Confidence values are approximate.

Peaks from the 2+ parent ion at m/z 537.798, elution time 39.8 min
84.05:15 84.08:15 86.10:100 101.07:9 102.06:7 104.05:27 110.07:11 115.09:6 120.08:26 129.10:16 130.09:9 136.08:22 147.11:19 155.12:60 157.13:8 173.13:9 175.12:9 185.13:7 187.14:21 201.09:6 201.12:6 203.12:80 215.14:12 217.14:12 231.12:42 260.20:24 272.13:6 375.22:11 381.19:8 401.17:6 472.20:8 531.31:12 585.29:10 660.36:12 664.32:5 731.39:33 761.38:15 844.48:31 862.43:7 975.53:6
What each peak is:
- y1 +K, 147.11
- y2 +I, 260.20
- y3 +D, 375.22
- y5 +GV, 531.31
- y6 +E, 660.36
- y7 +A, 731.39
- y8 +I, 844.48
- b2 +VM, 231.12
- y1-H2O, 129.10
- y1-NH3, 130.09
- a2, 203.12
- int(IA-CO), 157.13
- int(IA), 185.13
- int(AE), 201.09
- int(GVD), 272.13
- int(EGVD), 401.17
- imm(E-H2O), 84.05
- imm(K-NH3), 84.08
- imm(L/I), 86.10
- imm(E), 102.06
- imm(M), 104.05
Best match: VMIAEGVDIK
Conf.: 99%
Intensity explained: 65%
Bond coverage: 7 of 9
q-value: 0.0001
Precursor neutral mass: 1073.581 Da

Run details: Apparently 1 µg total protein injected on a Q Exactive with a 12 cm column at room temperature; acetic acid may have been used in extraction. Protein cleavage by trypsin. Precursors were fragmented using HCD.